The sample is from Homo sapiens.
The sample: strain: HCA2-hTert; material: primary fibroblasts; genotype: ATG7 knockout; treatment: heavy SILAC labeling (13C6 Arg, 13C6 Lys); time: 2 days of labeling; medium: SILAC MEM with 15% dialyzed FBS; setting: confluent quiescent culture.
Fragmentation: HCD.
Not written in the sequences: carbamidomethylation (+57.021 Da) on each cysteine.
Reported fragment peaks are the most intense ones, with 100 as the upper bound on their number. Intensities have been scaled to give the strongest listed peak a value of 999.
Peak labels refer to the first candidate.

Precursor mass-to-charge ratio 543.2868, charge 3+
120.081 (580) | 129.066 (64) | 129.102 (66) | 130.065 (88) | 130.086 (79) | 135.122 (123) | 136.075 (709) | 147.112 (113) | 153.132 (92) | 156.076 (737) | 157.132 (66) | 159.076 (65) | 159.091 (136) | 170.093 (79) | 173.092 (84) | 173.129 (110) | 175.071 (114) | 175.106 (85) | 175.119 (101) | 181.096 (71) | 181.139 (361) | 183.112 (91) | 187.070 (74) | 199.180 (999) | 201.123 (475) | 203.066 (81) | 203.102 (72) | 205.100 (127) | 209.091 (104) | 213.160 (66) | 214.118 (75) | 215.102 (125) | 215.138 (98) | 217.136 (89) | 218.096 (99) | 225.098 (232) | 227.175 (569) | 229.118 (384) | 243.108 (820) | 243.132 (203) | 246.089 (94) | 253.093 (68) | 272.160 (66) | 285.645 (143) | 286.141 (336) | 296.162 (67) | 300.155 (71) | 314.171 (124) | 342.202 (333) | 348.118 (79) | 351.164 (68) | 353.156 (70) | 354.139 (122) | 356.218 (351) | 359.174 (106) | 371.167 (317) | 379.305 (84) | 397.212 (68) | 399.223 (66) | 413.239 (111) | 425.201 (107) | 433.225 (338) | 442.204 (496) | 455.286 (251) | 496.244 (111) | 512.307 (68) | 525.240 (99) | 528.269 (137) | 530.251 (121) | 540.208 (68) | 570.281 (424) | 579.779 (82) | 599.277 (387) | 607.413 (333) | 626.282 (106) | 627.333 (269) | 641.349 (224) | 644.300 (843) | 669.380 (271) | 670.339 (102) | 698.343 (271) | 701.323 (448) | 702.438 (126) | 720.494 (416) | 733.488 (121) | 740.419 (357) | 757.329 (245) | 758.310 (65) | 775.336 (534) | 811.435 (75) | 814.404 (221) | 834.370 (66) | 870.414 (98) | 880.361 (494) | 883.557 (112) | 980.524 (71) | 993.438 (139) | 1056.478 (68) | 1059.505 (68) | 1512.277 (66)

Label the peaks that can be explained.
156.076 y1
243.108 y2
371.167 y3
442.204 y4
644.300 y6
775.336 y7
227.175 b2
356.218 b3
455.286 b4
669.380 b6
740.419 b7
225.098 y2-H2O
353.156 y3-H2O
354.139 y3-NH3
525.240 y5-H2O
626.282 y6-H2O
757.329 y7-H2O
758.310 y7-NH3
870.414 y8-H2O
1056.478 y10-H2O
199.180 a2
286.141 int(VDA)
300.155 int(DAI)
314.171 int(VVD)
342.202 int(IEV)
399.223 int(VDAI)

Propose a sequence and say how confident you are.
1. IIEVVDAIMTTAQSH (prob. 99%)